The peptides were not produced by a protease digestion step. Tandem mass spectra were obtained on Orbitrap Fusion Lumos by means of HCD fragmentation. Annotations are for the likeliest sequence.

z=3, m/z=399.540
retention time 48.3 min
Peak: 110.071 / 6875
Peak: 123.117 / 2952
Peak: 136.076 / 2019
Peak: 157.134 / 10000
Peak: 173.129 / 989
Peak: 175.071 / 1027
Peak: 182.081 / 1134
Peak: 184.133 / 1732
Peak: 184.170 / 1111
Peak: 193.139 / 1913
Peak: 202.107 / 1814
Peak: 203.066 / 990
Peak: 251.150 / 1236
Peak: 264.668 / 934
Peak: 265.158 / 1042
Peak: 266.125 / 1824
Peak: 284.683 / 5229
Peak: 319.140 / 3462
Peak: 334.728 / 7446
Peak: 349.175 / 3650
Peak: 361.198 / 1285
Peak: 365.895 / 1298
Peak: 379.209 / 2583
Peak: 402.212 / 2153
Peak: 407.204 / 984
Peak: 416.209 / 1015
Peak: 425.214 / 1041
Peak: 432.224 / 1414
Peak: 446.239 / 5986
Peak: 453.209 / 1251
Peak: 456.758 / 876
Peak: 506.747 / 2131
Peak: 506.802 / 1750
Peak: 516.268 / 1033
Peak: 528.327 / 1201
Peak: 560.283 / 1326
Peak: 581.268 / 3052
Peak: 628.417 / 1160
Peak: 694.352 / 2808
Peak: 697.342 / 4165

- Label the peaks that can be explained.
  immonium H 110.071
immonium Y 136.076
a2 157.134
y1 182.081
y2 319.140
y5^2 349.175
internal-IHQ 379.209
y3 432.224
internal-DSIH 453.209
y8^2 506.747
internal-HQLH 516.268
y4 560.283
y5 697.342

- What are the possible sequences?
  #1 AIDSIHQLHY	0.99